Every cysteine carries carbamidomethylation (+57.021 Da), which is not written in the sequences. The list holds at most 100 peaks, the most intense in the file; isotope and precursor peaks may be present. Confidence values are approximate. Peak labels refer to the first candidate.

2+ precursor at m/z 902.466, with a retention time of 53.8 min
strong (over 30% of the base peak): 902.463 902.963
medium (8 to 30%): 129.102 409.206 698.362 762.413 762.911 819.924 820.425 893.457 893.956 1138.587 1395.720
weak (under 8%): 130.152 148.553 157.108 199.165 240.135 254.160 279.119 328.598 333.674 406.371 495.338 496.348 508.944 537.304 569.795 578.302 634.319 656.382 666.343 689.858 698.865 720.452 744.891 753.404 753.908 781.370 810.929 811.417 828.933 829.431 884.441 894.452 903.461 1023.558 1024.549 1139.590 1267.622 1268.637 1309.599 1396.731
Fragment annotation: 409.21 [y3] | 537.30 [y4] | 666.34 [y5] | 781.37 [y6] | 1309.60 [y11] | 254.16 [b2] | 495.34 [b4] | 720.45 [b6] | 1023.56 [b9] | 1138.59 [b10] | 569.80 [b10(2+)] | 1267.62 [b11] | 634.32 [b11(2+)] | 1395.72 [b12] | 698.36 [b12(2+)] | 762.41 [b13(2+)] | 819.92 [b14(2+)] | 689.86 [b12-NH3(2+)] | 753.40 [b13-H2O(2+)] | 810.93 [b14-H2O(2+)] | 811.42 [b14-NH3(2+)] | 893.46 [parent-H2O(2+)] | 902.46 [parent(2+)] | 698.87 [b12(2+) 13C] | 753.91 [b13-H2O(2+) 13C] | 762.91 [b13(2+) 13C] | 820.43 [b14(2+) 13C] | 893.96 [parent-H2O(2+) 13C] | 894.45 [parent-H2O(2+) 13C2] | 902.96 [parent(2+) 13C] | 903.46 [parent(2+) 13C2] | 1139.59 [b10 13C] | 1268.64 [b11 13C] | 1396.73 [b12 13C]
Best hit: RPKLPQTSDDEKKDF (99%)
Modified residues: none | Formula: C78H126N22O27 | Theoretical neutral mass: 1802.9163 Da | Share of listed intensity explained: 90% | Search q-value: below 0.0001 | Protein: SRA stem-loop-interacting RNA-binding protein, mitochondrial (SLIRP, Q9GZT3) | Residues: 95-109 | Taxon: Homo sapiens | Order not shown by the fragments: R1-P2, K3-L4, P5-Q6, T7-D9

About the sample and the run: The study's record names Homo sapiens and Mus musculus. Proteins were proteolysed with trypsin. Source instrument: Q Exactive.